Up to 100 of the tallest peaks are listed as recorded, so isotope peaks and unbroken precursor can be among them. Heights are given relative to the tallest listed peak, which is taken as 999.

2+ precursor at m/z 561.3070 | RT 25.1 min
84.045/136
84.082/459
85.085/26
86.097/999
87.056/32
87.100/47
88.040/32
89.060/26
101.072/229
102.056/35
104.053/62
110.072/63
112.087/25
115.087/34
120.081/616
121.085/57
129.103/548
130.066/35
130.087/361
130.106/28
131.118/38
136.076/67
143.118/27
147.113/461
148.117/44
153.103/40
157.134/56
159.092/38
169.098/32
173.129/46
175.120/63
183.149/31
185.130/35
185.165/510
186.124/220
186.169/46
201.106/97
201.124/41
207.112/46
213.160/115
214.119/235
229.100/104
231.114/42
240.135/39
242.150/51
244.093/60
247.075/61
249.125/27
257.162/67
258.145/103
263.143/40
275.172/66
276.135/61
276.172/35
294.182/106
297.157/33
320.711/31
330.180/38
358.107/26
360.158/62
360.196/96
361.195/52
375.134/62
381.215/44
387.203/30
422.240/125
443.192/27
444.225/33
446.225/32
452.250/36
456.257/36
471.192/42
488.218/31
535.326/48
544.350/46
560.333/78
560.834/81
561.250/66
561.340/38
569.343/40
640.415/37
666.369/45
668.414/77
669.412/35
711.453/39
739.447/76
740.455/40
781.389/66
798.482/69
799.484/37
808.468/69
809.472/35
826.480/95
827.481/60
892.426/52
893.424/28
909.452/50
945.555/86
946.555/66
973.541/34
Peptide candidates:
- VLQDMLFQK (very high)
Elemental formula: C51H84N12O14S
Theoretical neutral mass: 1120.5951 Da
Precursor mass error: +3.9 ppm
Explained intensity: 63%
Source protein: Putative Peptidyl-prolyl cis-trans isomerase D (NITMOv2_0866, A0A0K2G8J9)
Organism: Nitrospira moscoviensis
Neutral mass: 1120.599 Da
Residues the ladder does not order: V1-L2
Fragment matches:
immonium L/I 86.097
immonium F 120.081
y1-H2O 129.103
a2 185.165
y1 147.113
immonium K-NH3 84.082
y1-NH3 130.087
immonium Q 101.072
immonium Q-NH3 84.045
y3 422.240
b2 213.160
y2-NH3 258.145
y2-H2O 257.162
y2 275.172
y6 781.389
DML internal 360.158
immonium M 104.053
QDM internal 375.134
FQ internal 276.135
DM internal 247.075
QD internal 244.093
immonium F+i 121.085
y7-NH3 892.426
LQ internal 242.150
y7 909.452
y4 535.326
immonium L/I+i 87.100
a2+i 186.169
y5 666.369
y1+i 148.117
immonium D 88.040
y7-H2O²⁺ 446.225
LQDM internal 488.218
y1-H2O+i 130.106
y7-NH3+i 893.424
immonium K-NH3+i 85.085

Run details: Sample from Nitrospira moscoviensis. Sample details: strain: M-1; genome: NZ_CP011801.1; material: cells; medium: NOB mineral salts medium with nitrite; setting: membrane bioreactor, steady state; extract: membrane protein fraction (DDM solubilised). Enzyme used for proteolysis: trypsin. Mass spectrometer: Q Exactive.